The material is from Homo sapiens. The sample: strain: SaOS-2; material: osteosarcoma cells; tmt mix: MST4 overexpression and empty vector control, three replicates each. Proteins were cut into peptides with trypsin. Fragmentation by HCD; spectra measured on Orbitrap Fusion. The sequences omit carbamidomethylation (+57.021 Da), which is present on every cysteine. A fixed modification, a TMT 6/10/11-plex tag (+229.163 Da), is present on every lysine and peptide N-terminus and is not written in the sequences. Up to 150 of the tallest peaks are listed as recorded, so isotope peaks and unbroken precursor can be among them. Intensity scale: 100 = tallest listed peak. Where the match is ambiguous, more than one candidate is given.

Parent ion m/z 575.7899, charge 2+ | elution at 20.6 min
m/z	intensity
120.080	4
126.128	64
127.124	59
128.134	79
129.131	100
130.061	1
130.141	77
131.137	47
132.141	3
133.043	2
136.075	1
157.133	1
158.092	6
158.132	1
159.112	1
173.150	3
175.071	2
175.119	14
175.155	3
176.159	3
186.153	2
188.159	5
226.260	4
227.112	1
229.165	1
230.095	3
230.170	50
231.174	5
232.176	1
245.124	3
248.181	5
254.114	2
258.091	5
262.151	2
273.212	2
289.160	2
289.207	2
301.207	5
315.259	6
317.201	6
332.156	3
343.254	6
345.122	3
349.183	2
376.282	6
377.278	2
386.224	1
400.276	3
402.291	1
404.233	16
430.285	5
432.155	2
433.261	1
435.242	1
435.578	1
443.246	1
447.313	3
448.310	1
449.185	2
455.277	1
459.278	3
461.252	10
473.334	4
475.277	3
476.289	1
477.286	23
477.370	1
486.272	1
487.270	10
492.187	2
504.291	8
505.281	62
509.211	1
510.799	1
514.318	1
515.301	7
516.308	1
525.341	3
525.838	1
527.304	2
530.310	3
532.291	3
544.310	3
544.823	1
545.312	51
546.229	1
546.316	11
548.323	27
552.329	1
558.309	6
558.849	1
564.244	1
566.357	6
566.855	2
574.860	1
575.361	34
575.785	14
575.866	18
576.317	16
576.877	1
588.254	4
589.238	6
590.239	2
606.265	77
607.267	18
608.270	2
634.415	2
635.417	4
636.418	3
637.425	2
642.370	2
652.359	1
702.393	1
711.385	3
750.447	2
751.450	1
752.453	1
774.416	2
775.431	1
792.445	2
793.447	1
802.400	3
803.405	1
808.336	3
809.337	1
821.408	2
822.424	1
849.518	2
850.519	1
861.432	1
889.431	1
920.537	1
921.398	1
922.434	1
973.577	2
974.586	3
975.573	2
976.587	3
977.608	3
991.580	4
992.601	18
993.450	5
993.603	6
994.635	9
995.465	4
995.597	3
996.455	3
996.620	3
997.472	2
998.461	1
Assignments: y1 (175.119), y2 (262.151), y3 (349.183), y4 (509.211), y5 (606.265), y7 (808.336), b1 (343.254), b2 (430.285), b3 (545.312), b4 (642.370), b5 (802.400), b6 (889.431), y1-NH3 (158.092), y2-NH3 (245.124), y3-NH3 (332.156), y4-NH3 (492.187), y5-H2O (588.254), y5-NH3 (589.238), b3-H2O (527.304), a1 (315.259), a2 (402.291), a6 (861.432), int(PCS) (345.122), int(PCSS) (432.155), imm. C(cam) (133.043), whole tag (230.170), reporter ion (126.128), reporter ion (127.124), reporter ion (128.134), reporter ion (129.131), reporter ion (130.141), reporter ion (131.137), reporter ion M+1 (132.141), whole tag M+1 (231.174), whole tag M+2 (232.176), b3 M+1 (546.316), y5-NH3 M+1 (590.239), y5 M+1 (607.267), y5 M+2 (608.270), b5 M+1 (803.405), y7 M+1 (809.337)
Top candidate: LSDPCSSR (99%)
Calculated monoisotopic mass: 1149.5651 Da | Mass error: +0.1 ppm | Matched intensity: 60% | Bonds covered: 7 of 7 | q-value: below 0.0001 | Protein match: NK-tumor recognition protein (NKTR, P30414) | Residues: 389-396 | Measured neutral mass: 1149.565 Da | Stretches of unproven order: none